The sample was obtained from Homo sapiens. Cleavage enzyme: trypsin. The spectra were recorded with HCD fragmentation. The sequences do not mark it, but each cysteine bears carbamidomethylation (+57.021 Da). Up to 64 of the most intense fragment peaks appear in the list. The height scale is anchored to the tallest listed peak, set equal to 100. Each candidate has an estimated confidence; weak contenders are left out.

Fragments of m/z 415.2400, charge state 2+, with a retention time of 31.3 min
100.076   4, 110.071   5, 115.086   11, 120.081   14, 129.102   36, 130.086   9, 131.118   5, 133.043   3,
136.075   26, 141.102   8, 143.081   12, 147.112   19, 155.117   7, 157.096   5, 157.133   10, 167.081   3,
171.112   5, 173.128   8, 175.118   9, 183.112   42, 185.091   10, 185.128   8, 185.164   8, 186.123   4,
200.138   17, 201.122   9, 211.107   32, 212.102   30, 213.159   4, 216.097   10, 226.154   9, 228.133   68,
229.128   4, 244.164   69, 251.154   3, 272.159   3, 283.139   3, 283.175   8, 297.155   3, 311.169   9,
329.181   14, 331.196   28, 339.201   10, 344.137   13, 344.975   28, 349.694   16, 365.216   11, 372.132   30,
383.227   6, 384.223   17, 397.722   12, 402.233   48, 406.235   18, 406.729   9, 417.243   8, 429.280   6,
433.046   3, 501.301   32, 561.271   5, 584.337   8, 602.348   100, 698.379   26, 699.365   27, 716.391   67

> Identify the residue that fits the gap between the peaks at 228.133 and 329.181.
The observed gap, 101.048, agrees with the residue mass of threonine (T), 101.048.

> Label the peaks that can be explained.
147.11 → y1 +K
244.16 → y2 +P
331.20 → y3 +S
402.23 → y4 +A
501.30 → y5 +V
251.15 → y5(2+)
602.35 → y6 +T
716.39 → y7 +N
228.13 → b2 +LN
329.18 → b3 +T
129.10 → y1-H2O
130.09 → y1-NH3
226.15 → y2-H2O
384.22 → y4-H2O
584.34 → y6-H2O
698.38 → y7-H2O
699.37 → y7-NH3
349.69 → y7-H2O(2+)
211.11 → b2-NH3
311.17 → b3-H2O
200.14 → a2
406.24 → prec-H2O(2+)
406.73 → prec-NH3(2+)
157.10 → int(SP-CO)
167.08 → int(SP-H2O)
171.11 → int(VA)
173.13 → int(TV-CO)
183.11 → int(TV-H2O)
185.09 → int(SP)
201.12 → int(TV)
216.10 → int(NT)
272.16 → int(TVA)

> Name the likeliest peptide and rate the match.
{"LNTVASPK": "99%"}

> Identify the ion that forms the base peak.
m/z 602.348 corresponds to y6, i.e. the last 6 residues (TVASPK), charge 1+.

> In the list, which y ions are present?
y1, y2, y3, y4, y5, y6 and y7.

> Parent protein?
Msx2-interacting protein (SPEN, Q96T58), residues 1057 to 1064.

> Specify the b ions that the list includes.
b2 and b3.